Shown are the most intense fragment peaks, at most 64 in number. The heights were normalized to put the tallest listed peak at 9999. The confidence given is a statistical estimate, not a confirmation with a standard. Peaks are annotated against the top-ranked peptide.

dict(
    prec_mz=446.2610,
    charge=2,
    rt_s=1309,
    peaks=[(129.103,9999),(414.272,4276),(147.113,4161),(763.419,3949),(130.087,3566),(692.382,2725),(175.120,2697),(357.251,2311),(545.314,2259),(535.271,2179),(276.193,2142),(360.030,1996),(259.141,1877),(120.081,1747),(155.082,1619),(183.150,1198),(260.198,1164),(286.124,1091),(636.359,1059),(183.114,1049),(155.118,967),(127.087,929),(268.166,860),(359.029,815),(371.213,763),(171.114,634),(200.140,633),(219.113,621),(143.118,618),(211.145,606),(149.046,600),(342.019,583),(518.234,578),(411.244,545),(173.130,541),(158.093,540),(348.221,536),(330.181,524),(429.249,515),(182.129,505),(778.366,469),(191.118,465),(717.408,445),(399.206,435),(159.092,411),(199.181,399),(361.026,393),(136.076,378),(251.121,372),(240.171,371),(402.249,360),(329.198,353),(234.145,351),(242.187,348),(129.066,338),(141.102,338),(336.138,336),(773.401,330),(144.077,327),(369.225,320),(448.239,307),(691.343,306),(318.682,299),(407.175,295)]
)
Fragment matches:
imm. F: 120.081
internal GP-CO: 127.087
y1-H2O: 129.103
y1-NH3: 130.087
y1: 147.113
internal GP: 155.082
b2-H2O: 182.129
b2-NH3: 183.114
internal PL-CO: 183.150
internal AF-CO: 191.118
b2: 200.140
internal PL: 211.145
internal AF: 219.113
y2-H2O: 242.187
y2: 260.198
internal GPL: 268.166
internal MGP: 286.124
b3-H2O: 329.198
b3-NH3: 330.181
internal FMG: 336.138
y3: 357.251
internal MGPL: 399.206
internal AFMG: 407.175
y4: 414.272
b5: 535.271
y5: 545.314
y6: 692.382
y7: 763.419
Sequence: KAFMGPLK [0.99]
Elemental formula: C42H70N10O9S
Calculated monoisotopic mass: 890.5048 Da
Precursor mass error: +3.0 ppm
Explained intensity: 67%
Bond coverage: 7 of 7
Protein match: Large ribosomal subunit protein uL3 (RPL3, P39023)
Residues: 386-393
Species: Homo sapiens
Residues whose order the peaks leave open: none

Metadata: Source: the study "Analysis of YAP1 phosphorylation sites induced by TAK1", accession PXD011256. The material is from Homo sapiens. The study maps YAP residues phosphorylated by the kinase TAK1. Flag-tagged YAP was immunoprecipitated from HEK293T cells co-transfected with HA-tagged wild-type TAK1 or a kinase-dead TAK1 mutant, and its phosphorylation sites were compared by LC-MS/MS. Conditions of this sample: strain: HEK293T; material: cells; genotype: Flag-YAP with HA-TAK1 overexpression; extract: anti-Flag immunoprecipitate (YAP). The protease here was trypsin. The mass spectrometer used was LTQ Orbitrap Elite, with HCD as the fragmentation method.